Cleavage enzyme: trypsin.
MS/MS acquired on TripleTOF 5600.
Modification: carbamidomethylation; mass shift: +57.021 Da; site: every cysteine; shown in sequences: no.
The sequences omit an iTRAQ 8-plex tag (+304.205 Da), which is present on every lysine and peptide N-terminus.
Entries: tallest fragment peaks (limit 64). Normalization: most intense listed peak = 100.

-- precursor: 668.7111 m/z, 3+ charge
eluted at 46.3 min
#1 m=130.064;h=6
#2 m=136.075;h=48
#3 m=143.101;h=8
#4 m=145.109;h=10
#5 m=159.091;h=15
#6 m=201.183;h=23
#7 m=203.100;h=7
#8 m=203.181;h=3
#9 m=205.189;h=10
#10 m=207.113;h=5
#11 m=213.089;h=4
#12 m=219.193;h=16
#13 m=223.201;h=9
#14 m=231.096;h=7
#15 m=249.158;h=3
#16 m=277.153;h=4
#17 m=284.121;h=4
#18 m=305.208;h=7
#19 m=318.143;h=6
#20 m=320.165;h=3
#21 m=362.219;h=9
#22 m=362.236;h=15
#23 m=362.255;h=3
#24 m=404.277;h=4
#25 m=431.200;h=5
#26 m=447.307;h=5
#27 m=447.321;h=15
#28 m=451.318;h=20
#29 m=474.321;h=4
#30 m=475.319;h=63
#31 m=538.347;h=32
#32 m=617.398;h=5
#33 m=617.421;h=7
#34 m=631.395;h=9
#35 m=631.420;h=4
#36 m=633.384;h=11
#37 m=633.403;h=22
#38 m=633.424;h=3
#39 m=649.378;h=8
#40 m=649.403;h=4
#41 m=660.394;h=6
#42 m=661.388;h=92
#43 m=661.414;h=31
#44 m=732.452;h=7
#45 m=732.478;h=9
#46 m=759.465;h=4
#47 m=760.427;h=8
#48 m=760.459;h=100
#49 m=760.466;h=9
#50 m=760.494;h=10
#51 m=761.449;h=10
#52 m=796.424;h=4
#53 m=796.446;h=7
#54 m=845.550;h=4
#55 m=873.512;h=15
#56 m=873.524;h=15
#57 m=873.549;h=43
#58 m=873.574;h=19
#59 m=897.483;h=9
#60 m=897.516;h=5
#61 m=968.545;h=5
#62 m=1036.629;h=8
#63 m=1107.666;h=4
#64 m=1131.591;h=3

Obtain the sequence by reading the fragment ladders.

Precursor at m/z 668.7111 and 3+, hence neutral mass 2003.111 Da.

y ions, from the C-terminus, starting at water plus a proton (19.018):
y1 451.318: +432.300 = K(+304.21)
y2 538.347: +87.029 = S
y4 796.446: +258.099 = maybe E + E
y5 897.483: +101.037 = T
y7 1131.591: +234.108 = a gap consistent with A + Y, or F + S, or H + P
Remaining mass between the last y ion and MH+: 872.53 = a stretch of undetermined residues

b ladder, starting at 1.007 for a proton, read from the N-terminus:
b1 362.236: +361.229 = G with the terminal +304.21
b2 475.319: +113.083 = L/I
b3 661.388: +186.069 = W
b4 760.466: +99.078 = V
b5 873.549: +113.083 = L/I
b6 1036.629: +163.080 = Y
b7 1107.666: +71.037 = A

That gives GLWVLYAT<258.099>SK; these steps do not settle the rest. Read L as L or I.

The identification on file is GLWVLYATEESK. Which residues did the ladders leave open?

EE weighs 258.085, for the gap of 258.099.
The peptide's calculated mass is 2003.119 Da.

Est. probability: 0.99
Interpreted peaks: 136.075 = imm Y, 159.091 = imm W, 213.089 = internal-TE-H2O, 231.096 = internal-TE, 249.158 = internal-LY-CO, 277.153 = internal-LY, 362.236 = b1+, 447.321 = a2+, 451.318 = y1+, 475.319 = b2+, 538.347 = y2+, 633.403 = a3+, 649.378 = y3-H2O+, 661.388 = b3+, 760.466 = b4+, 796.446 = y4+, 873.549 = b5+, 897.483 = y5+, 1036.629 = b6+, 1107.666 = b7+, 1131.591 = y7+